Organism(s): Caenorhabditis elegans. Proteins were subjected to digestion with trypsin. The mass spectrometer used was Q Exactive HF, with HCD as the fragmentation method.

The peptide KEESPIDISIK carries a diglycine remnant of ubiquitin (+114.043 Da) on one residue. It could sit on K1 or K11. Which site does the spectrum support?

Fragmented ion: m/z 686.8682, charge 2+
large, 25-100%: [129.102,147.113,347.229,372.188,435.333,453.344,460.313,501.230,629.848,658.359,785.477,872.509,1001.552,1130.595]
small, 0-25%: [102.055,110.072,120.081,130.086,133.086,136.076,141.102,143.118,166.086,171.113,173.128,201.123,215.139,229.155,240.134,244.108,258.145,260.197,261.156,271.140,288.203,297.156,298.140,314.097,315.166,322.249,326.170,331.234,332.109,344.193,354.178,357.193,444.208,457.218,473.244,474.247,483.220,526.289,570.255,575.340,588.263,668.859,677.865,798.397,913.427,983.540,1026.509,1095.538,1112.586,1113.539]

Putting the modification on K1 matches y7 at 785.477, y8 at 872.509 and y9 at 1001.552; putting it on K11 does not. The answer is K1, corresponding to K[GG]EESPIDISIK.

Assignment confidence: near certain, 99%
Fragment assignments:
102.055 → immonium E
129.102 → y1-18
130.086 → y1-17
147.113 → y1
173.128 → internal IS-28
201.123 → internal IS
260.197 → y2
326.170 → internal PID
344.193 → a2
347.229 → y3
354.178 → b2-18
372.188 → b2
457.218 → b7^2+
460.313 → y4
483.220 → b3-18
501.230 → b3
526.289 → internal PIDIS
570.255 → b4-18
575.340 → y5
588.263 → b4
677.865 → prec-18^2+
785.477 → y7
798.397 → b6
872.509 → y8
913.427 → b7
983.540 → y9-18
1001.552 → y9
1026.509 → b8
1095.538 → b9-18
1112.586 → y10-18
1113.539 → b9
1130.595 → y10